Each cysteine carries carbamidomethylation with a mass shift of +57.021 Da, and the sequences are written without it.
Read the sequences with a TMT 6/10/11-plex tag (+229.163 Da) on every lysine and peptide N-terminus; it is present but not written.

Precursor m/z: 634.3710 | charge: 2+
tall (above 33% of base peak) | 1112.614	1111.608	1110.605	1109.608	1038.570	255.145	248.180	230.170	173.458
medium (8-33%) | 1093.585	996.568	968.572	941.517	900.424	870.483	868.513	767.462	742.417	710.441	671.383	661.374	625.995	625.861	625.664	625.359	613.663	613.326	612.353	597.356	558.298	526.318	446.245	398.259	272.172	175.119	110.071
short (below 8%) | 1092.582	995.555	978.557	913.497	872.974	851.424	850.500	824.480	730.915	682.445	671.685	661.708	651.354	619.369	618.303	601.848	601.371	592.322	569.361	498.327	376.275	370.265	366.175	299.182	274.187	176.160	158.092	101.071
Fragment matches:
imm Q 101.071
y1-NH3 158.092
y1 175.119
tag ion 230.170
y2-NH3 255.145
y2 272.172
a2 370.265
b2 398.259
a3 498.327
b3 526.318
y5 558.298
a4 569.361
b4 597.356
precursor-H2O^2 625.359
precursor-NH3^2 625.861
y6 671.383
a5 682.445
b5 710.441
y7 742.417
b6 767.462
b7-H2O 850.500
b7 868.513
y8 870.483
y9 941.517
a8 968.572
b8-H2O 978.557
b8 996.568
Sequences that fit:
* PAQAIGTQPR [99%]
Molecular formula: C52[13C]4H95N16[15N]O16; Monoisotopic mass: 1266.7247 Da; Matched intensity: 40%; Cleavages seen: 9 of 9; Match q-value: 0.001; Protein: Sperm acrosome-associated protein 9 (SPACA9, Q96E40); Protein positions: 182-191; Organism: Homo sapiens; Measured neutral mass: 1266.727 Da; Order not shown by the fragments: none

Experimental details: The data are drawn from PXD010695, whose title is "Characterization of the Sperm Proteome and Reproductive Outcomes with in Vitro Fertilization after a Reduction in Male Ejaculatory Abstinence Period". The sample under study is from Homo sapiens. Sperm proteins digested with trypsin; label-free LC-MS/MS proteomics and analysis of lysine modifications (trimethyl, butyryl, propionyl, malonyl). The sample: material: sperm from semen; clinical group: normal. Digestion was done with trypsin. Instrument: Orbitrap Fusion, HCD.